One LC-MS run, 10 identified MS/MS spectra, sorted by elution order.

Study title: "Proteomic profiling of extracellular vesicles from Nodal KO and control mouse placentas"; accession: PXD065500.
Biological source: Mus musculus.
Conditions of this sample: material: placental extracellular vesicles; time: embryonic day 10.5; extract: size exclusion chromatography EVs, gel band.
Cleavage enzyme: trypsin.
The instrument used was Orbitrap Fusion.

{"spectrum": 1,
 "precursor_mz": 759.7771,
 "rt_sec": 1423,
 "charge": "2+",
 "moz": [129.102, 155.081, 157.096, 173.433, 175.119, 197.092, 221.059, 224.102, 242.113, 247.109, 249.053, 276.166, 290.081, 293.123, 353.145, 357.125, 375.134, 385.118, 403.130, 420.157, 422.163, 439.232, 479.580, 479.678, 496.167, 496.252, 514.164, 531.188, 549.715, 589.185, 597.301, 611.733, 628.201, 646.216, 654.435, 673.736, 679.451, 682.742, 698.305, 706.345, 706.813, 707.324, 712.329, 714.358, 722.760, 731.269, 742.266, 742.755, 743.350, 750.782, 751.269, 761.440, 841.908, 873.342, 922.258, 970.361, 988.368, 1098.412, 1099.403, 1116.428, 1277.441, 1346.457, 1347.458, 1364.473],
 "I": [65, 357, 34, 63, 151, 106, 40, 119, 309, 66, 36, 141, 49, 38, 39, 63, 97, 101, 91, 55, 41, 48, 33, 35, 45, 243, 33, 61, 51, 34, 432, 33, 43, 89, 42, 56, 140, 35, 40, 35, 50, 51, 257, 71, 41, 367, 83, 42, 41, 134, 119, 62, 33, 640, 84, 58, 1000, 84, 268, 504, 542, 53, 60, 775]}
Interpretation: GPSC[+58.0055]QDC[+58.0055]DTGYTR (0.90)
Species: Mus musculus
Identified fragments: 988.368: y8; 1364.473: y11; 873.342: y7; 1277.441: y10; 1116.428: y9; 597.301: y5; 731.269: y12++; 155.081: b2; 242.113: b3; 1099.403: y9-NH3; 712.329: y6; 496.252: y4; 175.119: y1; 276.166: y2; 750.782: p-H2O++; 224.102: b3-H2O; 751.269: p-NH3++; 385.118: b4-H2O; 375.134: a4; 403.130: b4; 646.216: b6; 922.258: b8; 1098.412: y9-H2O; 531.188: b5; 1347.458: y11-NH3; 970.361: y8-H2O; 673.736: y11-H2O++; 1346.457: y11-H2O; 549.715: y9-H2O++; 290.081: int. C[+58.0055]Q; 439.232: y3; 628.201: b6-H2O; 722.760: y12-NH3++; 221.059: int. SC[+58.0055]-CO; 249.053: int. SC[+58.0055]; 682.742: y11++; 589.185: int. PSC[+58.0055]QD; 514.164: b5-NH3

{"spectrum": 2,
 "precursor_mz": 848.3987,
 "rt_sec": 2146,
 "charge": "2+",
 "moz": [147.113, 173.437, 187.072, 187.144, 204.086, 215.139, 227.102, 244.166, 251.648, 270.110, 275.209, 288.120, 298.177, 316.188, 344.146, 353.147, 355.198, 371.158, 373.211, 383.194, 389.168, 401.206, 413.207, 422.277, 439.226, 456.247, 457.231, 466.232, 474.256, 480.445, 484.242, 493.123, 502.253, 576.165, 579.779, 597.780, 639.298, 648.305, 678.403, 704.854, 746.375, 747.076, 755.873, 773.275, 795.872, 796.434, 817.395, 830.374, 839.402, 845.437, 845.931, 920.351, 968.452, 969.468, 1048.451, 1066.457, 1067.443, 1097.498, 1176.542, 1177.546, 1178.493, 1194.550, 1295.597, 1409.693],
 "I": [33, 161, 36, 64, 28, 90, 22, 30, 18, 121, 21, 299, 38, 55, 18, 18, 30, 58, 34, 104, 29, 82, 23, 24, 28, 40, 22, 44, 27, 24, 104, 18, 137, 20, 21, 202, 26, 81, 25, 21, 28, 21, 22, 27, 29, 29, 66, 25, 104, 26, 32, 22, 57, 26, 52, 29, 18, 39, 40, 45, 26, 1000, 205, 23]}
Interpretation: ADTLTPEEC[+58.0055]QQFKK (0.90)
Species: Mus musculus
Identified fragments: 1194.550: y9; 288.120: b3; 1295.597: y10; 597.780: y9++; 502.253: b5; 270.110: b3-H2O; 484.242: b5-H2O; 383.194: b4-H2O; 839.402: y6; 215.139: int. TL; 401.206: b4; 648.305: y10++; 187.144: int. TL-CO; 968.452: y7; 316.188: int. TLT; 1177.546: y9-H2O isotope; 1176.542: y9-H2O; 1097.498: y8; 298.177: int. TLT-H2O; 187.072: b2; 373.211: a4; 147.113: y1; 773.275: int. PEEC[+58.0055]QQ; 474.256: a5; 969.468: y7 isotope; 639.298: y10-H2O++; 678.403: y5; 422.277: y3; 227.102: int. PE; 275.209: y2; 704.854: y11++

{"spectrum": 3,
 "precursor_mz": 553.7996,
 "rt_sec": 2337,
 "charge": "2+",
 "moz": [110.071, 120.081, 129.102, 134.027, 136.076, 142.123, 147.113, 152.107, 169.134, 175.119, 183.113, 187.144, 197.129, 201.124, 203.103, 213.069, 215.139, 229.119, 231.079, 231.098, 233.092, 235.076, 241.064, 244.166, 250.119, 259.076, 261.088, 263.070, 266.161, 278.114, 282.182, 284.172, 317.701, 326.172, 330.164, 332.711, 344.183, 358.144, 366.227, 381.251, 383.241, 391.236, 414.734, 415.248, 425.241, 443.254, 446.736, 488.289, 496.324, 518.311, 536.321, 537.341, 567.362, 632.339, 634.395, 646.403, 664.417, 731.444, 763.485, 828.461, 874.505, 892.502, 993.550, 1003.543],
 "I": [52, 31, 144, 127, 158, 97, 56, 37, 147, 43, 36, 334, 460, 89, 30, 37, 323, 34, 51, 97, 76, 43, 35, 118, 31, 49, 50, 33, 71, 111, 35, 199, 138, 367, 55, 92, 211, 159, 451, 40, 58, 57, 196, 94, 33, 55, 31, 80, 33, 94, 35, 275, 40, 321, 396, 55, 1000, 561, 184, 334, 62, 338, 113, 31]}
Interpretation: ITC[+58.0055]PPPPVPK (0.90)
Identified fragments: 731.444: y7; 197.129: b2-H2O; 366.227: y7++; 634.395: y6; 187.144: a2; 215.139: b2; 537.341: y5; 358.144: b3-H2O; 129.102: y1-H2O; 317.701: y6++; 244.166: y2; 488.289: int. PPPPV; 391.236: int. PPPV; 147.113: y1; 446.736: y8++
Probably co-isolated: LTEVPALVHK, charge 2, m/z 553.83; its peaks: 284.172: y2; 344.183: b3; 383.241: y3; 443.254: b4; 496.324: y4; 567.362: y5; 664.417: y6; 763.485: y7

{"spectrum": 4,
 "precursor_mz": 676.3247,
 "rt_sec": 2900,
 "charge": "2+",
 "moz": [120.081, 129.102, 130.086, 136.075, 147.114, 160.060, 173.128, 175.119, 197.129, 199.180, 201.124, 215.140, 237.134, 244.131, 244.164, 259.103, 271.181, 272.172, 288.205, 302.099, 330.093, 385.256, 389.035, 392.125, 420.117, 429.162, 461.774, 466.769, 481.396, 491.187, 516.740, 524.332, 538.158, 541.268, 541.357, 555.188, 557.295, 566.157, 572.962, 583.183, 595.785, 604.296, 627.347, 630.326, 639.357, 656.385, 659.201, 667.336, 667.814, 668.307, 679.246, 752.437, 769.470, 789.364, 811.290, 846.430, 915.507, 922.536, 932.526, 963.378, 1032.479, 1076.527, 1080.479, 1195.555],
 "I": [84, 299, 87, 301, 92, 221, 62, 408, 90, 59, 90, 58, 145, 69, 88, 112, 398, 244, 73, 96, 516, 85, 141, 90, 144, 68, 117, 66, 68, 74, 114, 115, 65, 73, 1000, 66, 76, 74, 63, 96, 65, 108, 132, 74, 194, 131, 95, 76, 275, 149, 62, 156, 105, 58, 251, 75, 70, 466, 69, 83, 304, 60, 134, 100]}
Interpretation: SGNC[+58.0055]YLDIRPR (0.90)
Species: Mus musculus
Identified fragments: 541.357: y4; 175.119: y1; 136.075: imm. Y; 667.814: p-NH3++; 811.290: b7; 272.172: y2; 639.357: y5-NH3; 752.437: y6-NH3; 668.307: p-NH3++ isotope; 420.117: b4; 1080.479: b9; 656.385: y5; 524.332: y4-NH3; 259.103: b3; 604.296: y9++; 769.470: y6; 583.183: b5; 392.125: a4; 566.157: b5-NH3; 915.507: y7-NH3; 932.526: y7; 555.188: a5; 466.769: y7++; 595.785: y9-NH3++; 679.246: b6-NH3; 1076.527: y8-NH3

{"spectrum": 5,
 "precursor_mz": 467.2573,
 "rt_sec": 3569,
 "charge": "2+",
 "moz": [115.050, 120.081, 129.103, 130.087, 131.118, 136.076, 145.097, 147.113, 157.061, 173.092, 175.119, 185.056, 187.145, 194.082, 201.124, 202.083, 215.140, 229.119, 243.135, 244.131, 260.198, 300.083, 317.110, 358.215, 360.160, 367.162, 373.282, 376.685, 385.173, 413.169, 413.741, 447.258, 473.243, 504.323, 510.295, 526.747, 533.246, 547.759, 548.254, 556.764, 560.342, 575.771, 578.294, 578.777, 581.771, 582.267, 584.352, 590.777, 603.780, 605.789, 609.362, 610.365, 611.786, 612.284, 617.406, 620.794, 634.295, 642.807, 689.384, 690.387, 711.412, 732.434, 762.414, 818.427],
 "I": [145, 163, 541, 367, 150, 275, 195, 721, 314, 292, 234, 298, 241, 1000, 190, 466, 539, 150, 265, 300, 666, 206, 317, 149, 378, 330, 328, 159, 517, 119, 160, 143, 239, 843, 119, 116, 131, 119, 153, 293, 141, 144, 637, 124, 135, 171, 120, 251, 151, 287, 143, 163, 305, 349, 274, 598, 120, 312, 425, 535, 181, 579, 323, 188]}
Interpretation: SNDIMLLK (0.99)
Modifications: none; Chemical formula: C40H72N10O13S; Calculated mass: 932.5001 Da; Mass error: -0.1 ppm; Bonds covered: 6 of 7
Identified fragments: 504.323: y4; 147.113: y1; 260.198: y2; 732.434: y6; 129.103: y1-H2O; 202.083: b2; 360.160: int. DIM; 130.087: y1-NH3; 373.282: y3; 317.110: b3; 185.056: b2-NH3; 617.406: y5; 473.243: int. DIML; 300.083: b3-NH3; 358.215: int. IML; 413.169: b4-NH3

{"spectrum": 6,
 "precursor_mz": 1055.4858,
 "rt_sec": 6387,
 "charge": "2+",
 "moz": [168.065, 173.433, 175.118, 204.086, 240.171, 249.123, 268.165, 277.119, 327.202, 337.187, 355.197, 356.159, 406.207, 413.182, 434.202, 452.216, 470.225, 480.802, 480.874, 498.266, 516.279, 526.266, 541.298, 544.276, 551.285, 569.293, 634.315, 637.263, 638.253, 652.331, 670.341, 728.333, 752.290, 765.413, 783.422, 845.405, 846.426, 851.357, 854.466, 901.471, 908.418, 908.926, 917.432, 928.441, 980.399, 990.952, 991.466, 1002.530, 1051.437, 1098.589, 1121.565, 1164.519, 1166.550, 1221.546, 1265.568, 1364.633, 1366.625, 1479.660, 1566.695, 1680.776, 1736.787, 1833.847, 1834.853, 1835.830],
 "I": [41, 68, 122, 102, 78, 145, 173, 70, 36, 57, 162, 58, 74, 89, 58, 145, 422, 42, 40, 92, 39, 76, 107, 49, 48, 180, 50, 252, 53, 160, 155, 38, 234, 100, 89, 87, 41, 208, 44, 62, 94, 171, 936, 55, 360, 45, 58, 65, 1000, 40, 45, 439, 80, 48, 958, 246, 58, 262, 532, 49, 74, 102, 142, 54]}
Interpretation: EFPGLSDVTIAEVDC[+58.0055]TAER (0.90)
Species: Mus musculus
Identified fragments: 1051.437: y9; 1265.568: y11; 917.432: y17++; 1566.695: y14; 1164.519: y10; 470.225: int. PGLSD; 980.399: y8; 1479.660: y13; 637.263: y5; 1364.633: y12; 752.290: y6; 851.357: y7; 569.293: int. PGLSDV; 268.165: int. PGL; 908.926: y17-NH3++; 355.197: int. PGLS; 249.123: a2; 1834.853: y17 isotope; 175.118: y1; 1833.847: y17; 908.418: y17-H2O++; 413.182: b4-H2O; 845.405: b8; 526.266: b5-H2O; 1736.787: y16; 277.119: b2; 356.159: b3-H2O; 928.441: b9-H2O; 1835.830: y17 2nd isotope; 544.276: b5; 516.279: a5; 728.333: b7-H2O

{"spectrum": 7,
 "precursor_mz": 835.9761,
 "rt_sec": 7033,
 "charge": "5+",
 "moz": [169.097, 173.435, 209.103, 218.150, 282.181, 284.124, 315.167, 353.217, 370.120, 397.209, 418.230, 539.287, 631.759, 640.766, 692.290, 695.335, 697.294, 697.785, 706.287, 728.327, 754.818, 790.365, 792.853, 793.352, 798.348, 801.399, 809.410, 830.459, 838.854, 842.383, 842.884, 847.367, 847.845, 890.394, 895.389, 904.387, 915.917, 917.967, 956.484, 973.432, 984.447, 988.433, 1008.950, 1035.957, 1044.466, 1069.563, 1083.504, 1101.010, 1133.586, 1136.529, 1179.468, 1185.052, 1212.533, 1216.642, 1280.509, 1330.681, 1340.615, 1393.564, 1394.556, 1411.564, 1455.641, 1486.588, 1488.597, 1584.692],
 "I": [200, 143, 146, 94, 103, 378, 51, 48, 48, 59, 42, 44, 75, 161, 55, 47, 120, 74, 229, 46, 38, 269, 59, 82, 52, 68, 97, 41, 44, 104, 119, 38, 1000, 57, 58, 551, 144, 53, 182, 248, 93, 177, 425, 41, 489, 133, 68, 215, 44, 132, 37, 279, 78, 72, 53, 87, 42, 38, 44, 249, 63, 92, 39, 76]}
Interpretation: AHC[+58.0055]LSEVEHDTMPADLPAIAADFVEDQEVC[+58.0055]KNYAEAK (0.90)
Species: Mus musculus
Identified fragments: 847.845: b15++; 904.387: b16++; 1044.466: y18++; 1008.950: y17++; 284.124: int. PAD; 1185.052: y21++; 790.365: y21+++; 1411.564: b12; 973.432: y16++; 706.287: b12++; 1101.010: y19++; 169.097: int. PA; 988.433: b18++; 640.766: b11++; 209.103: b2; 915.917: y15++; 1136.529: y20++; 842.884: y14++ isotope; 842.383: y14++; 282.181: int. LPA; 218.150: y2; 984.447: y8; 793.352: y13++ isotope; 1584.692: y13; 631.759: b11-H2O++; 1083.504: y9; 1455.641: y12; 397.209: int. PADL; 792.853: y13++; 895.389: b16-H2O++; 798.348: b7; 353.217: int. PAIA; 370.120: b3; 695.335: y6; 728.327: y12++; 539.287: int. PAIAAD; 1394.556: b12-H2O isotope; 1340.615: y11; 418.230: y4; 1393.564: b12-H2O; 754.818: b13++; 1179.468: b10

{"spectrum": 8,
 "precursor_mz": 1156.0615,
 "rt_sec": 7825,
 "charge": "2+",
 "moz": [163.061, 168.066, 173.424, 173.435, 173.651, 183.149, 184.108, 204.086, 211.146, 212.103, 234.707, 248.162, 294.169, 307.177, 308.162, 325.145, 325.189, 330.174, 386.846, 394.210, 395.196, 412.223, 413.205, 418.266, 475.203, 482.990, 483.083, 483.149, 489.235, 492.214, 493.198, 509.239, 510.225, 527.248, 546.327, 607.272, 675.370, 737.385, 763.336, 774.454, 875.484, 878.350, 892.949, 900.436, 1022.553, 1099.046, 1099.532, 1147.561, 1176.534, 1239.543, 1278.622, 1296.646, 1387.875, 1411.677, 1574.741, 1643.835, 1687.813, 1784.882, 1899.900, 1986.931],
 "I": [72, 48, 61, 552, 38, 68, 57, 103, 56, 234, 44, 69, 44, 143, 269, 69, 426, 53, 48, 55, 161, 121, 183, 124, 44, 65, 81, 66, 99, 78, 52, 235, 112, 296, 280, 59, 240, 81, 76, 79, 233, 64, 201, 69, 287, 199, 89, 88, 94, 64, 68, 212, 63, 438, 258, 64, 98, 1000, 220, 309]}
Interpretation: NPLSDPLYDC[+58.0055]IFTVEGAGLTK (0.90)
Species: Mus musculus
Identified fragments: 1784.882: y16; 1411.677: y13; 325.189: b3; 1986.931: y18; 527.248: b5; 1022.553: y10; 546.327: y6; 308.162: b3-NH3; 1574.741: y14; 675.370: y7; 509.239: b5-H2O; 212.103: b2; 875.484: y9; 1899.900: y17; 1296.646: y12; 892.949: y16++; 1099.046: y20++; 413.205: int. PLSD; 395.196: b4-NH3; 307.177: b3-H2O; 418.266: y4; 412.223: b4; 510.225: b5-NH3; 489.235: int. DPLY; 1687.813: y15; 1099.532: y20++ isotope; 1147.561: p-NH3++; 737.385: b7; 763.336: int. PLYDC[+58.0055]I; 900.436: b8; 248.162: y2; 1278.622: y12-H2O; 183.149: int. PL-CO; 607.272: b6-NH3; 184.108: a2; 211.146: int. PL; 394.210: b4-H2O

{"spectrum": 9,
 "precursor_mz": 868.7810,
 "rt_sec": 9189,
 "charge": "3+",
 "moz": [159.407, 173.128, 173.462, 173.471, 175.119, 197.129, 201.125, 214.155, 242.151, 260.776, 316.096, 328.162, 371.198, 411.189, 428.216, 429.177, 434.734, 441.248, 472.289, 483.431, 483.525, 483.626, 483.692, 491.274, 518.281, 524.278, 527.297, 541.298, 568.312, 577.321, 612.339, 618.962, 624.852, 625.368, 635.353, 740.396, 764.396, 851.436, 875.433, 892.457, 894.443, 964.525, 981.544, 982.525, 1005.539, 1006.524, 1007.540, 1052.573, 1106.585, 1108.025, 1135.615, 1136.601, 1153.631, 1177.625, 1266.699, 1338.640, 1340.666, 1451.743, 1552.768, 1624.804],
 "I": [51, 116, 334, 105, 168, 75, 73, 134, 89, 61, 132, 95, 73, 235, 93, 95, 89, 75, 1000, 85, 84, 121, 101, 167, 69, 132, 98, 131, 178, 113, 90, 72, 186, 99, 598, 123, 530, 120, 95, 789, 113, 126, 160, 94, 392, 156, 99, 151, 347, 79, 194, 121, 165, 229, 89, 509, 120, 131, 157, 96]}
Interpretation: QLDALAQQIATLC[+58.0055]ATLQEYPSIR (0.90)
Species: Mus musculus
Identified fragments: 472.289: y4; 892.457: y7; 635.353: y5; 764.396: y6; 1338.640: y11; 1005.539: y8; 1106.585: y9; 411.189: b4-NH3; 1177.625: y10; 1135.615: b11-H2O; 175.119: y1; 1153.631: b11; 981.544: b9; 1552.768: y13; 1052.573: b10; 214.155: a2; 524.278: b5-NH3; 541.298: b5; 740.396: b7; 1136.601: b11-NH3; 851.436: b8-NH3; 173.128: int. SI-CO; 875.433: y7-NH3; 328.162: int. AQQ; 428.216: b4; 612.339: b6; 242.151: b2; 1266.699: b12; 441.248: int. LAQQ; 371.198: int. LQE; 201.125: int. SI

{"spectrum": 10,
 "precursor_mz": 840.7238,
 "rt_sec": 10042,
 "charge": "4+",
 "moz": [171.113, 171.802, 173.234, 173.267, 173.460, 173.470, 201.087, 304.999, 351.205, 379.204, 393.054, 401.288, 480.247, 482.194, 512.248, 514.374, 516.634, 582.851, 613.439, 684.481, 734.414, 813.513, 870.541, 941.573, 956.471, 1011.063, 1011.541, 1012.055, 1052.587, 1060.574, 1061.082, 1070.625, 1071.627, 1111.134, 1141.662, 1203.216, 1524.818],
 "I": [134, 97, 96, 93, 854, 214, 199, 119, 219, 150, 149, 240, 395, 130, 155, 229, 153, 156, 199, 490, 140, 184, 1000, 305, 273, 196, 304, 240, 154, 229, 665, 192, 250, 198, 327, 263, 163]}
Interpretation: EPAVTPDFVPFVQLRPLNVVAEAGEAVLLLR (0.90)
Modifications: none; Chemical formula: C156H251N39O43; Calculated mass: 3358.8653 Da; Mass error: +0.2 ppm; Bonds covered: 12 of 30; Species: Mus musculus
Identified fragments: 870.541: y8; 684.481: y6; 480.247: b5-H2O; 1141.662: y11; 941.573: y9; 956.471: b9; 1071.627: y20-H2O++; 401.288: y3; 514.374: y4; 1060.574: b19++; 201.087: int. AE; 613.439: y5; 1011.063: b18++; 1070.625: y10; 813.513: y7; 379.204: b4-H2O; 171.113: int. AV